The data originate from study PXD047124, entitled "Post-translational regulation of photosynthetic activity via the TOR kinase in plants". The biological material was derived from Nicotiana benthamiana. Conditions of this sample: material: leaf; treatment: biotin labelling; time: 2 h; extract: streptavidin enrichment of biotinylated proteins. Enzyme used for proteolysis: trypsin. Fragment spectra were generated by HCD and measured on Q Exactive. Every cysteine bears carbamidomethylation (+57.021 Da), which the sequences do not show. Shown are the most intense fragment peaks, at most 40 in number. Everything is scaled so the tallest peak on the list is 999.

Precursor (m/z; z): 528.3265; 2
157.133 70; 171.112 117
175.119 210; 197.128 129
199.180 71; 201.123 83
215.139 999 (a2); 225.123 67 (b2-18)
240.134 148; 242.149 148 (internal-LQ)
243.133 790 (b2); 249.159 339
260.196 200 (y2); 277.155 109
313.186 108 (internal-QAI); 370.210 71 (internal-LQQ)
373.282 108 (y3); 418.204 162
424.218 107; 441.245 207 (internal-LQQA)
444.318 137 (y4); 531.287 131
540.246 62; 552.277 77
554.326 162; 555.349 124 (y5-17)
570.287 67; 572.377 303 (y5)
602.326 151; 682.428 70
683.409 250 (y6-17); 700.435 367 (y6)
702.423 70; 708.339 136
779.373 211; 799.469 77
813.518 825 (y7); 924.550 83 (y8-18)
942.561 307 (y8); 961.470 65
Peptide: LELQQAIIK
Certainty: secure, 99%
Close rivals: none in contention
Mods: none; Theoretical neutral mass: 1054.6386 Da; Error: -0.2 ppm; Share of listed intensity explained: 64%; Cleavages seen: 7 of 8; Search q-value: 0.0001; Measured neutral mass: 1054.638 Da; Order not shown by the fragments: I8-K9